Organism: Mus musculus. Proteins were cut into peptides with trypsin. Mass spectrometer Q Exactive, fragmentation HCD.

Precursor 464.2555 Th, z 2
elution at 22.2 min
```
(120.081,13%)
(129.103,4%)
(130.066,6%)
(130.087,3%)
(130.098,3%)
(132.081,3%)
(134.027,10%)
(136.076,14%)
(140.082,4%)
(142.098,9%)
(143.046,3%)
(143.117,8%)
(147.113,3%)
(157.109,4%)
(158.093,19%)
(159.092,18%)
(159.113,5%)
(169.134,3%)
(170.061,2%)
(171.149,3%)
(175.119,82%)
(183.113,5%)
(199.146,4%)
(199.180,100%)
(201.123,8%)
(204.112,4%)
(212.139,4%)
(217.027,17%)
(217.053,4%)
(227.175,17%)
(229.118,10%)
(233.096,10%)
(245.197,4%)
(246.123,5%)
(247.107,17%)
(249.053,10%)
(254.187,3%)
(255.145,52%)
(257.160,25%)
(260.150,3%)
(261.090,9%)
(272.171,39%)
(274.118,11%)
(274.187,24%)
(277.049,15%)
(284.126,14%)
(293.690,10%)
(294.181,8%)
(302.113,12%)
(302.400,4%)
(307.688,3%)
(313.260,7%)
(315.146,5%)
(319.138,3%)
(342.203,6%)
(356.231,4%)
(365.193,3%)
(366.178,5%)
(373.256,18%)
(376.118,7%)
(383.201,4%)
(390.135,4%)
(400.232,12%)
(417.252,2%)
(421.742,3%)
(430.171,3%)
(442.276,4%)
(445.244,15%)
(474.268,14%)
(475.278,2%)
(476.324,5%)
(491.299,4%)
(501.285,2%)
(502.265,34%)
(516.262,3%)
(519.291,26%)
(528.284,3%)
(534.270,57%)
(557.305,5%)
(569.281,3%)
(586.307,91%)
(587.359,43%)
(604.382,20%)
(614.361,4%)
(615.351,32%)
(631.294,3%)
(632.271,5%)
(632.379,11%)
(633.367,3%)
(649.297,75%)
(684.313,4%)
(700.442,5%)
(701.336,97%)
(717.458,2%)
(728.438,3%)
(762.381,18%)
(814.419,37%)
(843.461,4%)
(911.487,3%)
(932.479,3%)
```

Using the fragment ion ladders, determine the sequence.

The precursor ion at m/z 464.2555 carries charge 2+, so its neutral mass is 926.496 Da.

We read the y series from the C-terminus, starting from water plus a proton (19.018):
y1 175.119: +156.101 = R
y2 272.171: +97.052 = P
y3 400.232: +128.061 = Q
y4 586.307: +186.075 = W
y5 701.336: +115.029 = D
y6 814.419: +113.083 = L/I
From the last y ion to the whole peptide (MH+): 113.08 = L/I

b-ion ladder, read starting at the N-terminus, from a single proton (1.007):
b2 227.175: +226.168 = maybe L/I + L/I
b3 342.203: +115.028 = D
b4 528.284: +186.081 = W
Beyond the last b ion, up to the whole peptide (MH+, less water): 381.21 = a gap, not read here

Matched peptide: ILDWQPR. Calculated mass: 926.497 Da. Note that the steps do not separate L from I.

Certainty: confident, 99%
Interpreted peaks: y1-H2O 157.109 | y1-NH3 158.093 | Imm-W 159.092 | y1 175.119 | a2 199.180 | int(LD-CO) 201.123 | b2 227.175 | int(LD) 229.118 | y2-NH3 255.145 | y2 272.171 | int(DW-CO) 274.118 | int(DW) 302.113 | int(WQ) 315.146 | b3 342.203 | y3-NH3 383.201 | y3 400.232 | int(DWQ) 430.171 | b4 528.284 | y4-NH3 569.281 | y4 586.307 | y5-NH3 684.313 | y5 701.336 | y6 814.419